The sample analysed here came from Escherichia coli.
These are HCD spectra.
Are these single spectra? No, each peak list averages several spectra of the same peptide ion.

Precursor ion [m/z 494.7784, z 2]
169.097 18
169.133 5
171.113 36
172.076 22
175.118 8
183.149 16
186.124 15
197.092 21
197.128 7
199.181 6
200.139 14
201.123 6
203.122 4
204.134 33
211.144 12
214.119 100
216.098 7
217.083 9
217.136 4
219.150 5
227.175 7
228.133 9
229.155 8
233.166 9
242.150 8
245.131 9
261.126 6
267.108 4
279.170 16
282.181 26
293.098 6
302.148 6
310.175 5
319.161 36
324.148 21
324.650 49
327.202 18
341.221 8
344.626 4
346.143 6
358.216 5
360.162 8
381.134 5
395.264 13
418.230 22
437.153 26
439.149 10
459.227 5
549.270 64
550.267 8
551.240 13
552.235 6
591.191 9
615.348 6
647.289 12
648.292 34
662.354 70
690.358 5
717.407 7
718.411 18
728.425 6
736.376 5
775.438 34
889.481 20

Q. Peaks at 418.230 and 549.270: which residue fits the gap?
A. The gap amounts to 131.040; the matching residue is methionine (M) at residue mass 131.040.

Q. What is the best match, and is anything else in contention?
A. VNILMVDGK
P(correct): 99%
Competing matches: -

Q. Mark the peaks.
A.
| m/z | ion |
|---|---|
| 204.134 | y2 |
| 319.161 | y3 |
| 418.230 | y4 |
| 549.270 | y5 |
| 662.354 | y6 |
| 775.438 | y7 |
| 889.481 | y8 |
| 214.119 | b2 |
| 327.202 | b3 |
| 197.092 | b2-NH3 |
| 310.175 | b3-NH3 |
| 186.124 | a2 |
| 199.181 | internal-IL-CO |
| 200.139 | internal-NI-CO |
| 217.136 | internal-LM-CO |
| 227.175 | internal-IL |
| 228.133 | internal-NI |
| 245.131 | internal-LM |
| 341.221 | internal-NIL |
| 346.143 | internal-MVD |
| 358.216 | internal-ILM |
| 459.227 | internal-LMVD |
| 550.267 | y5 isotope |

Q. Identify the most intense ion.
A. The ion b2 gives the peak at m/z 214.119; it corresponds to the first 2 residues (VN), charge 1+.

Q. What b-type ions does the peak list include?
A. b2 and b3.

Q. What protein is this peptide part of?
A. Small ribosomal subunit protein uS7 (rpsG, P02359), residues 27 to 35.

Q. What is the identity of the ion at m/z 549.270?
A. Assignment for m/z 549.270: y5, i.e. the last 5 residues (MVDGK), charge 1+.